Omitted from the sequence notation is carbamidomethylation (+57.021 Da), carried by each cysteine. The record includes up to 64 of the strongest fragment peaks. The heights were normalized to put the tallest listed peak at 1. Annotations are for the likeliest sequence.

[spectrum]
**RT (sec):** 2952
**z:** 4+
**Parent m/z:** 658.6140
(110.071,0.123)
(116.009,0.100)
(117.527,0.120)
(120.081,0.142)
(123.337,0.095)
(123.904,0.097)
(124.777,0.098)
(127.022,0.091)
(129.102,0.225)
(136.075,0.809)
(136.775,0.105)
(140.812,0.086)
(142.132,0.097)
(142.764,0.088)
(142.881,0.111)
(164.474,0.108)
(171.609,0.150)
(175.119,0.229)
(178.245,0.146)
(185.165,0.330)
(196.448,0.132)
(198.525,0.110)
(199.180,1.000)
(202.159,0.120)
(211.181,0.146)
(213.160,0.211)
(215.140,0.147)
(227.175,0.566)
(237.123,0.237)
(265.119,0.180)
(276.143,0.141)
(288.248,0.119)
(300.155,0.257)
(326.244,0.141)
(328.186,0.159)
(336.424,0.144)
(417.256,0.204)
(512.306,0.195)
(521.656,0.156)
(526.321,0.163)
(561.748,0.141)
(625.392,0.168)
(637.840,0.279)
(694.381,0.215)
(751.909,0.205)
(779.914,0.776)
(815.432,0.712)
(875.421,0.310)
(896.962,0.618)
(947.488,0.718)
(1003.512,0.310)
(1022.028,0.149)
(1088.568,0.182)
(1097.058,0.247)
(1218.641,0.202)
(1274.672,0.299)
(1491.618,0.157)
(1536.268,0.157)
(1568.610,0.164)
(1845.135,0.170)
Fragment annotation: immonium Y 136.08; y1 175.12; int. IV-CO 185.17; a2 199.18; int. IV 213.16; int. LT 215.14; b2 227.18; int. TY-CO 237.12; int. TY 265.12; int. LDA 300.16; b3 326.24; int. VLD 328.19; y3 417.26; b6 625.39; y11(2+) 637.84; y12(2+) 694.38; y14(2+) 779.91; y15(2+) 815.43; y7 875.42; y16(2+) 896.96; y17(2+) 947.49; y8 1003.51; y20(2+) 1097.06; y11 1274.67
Sequence: IIVLDALTYAGNLGTIKDDIDNKR
Certainty: near certain
Modifications: none
Molecular formula: C116H195N31O38
Monoisotopic mass: 2630.4279 Da
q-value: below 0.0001
From protein: dTDP-glucose 4,6-dehydratase (PI172_0935, A0AAD1BHS9)
Residues: 33-56
Neutral mass: 2630.427 Da
Residues the ladder does not order: D5-A6, G11-N12, G14-I16, D18-D21, N22-K23

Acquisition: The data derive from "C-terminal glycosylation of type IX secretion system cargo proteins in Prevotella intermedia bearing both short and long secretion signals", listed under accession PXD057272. Sampled organism(s): Prevotella intermedia ATCC 25611 = DSM 20706. The proteins underwent trypsin digestion. Spectrometer: Orbitrap Fusion Lumos.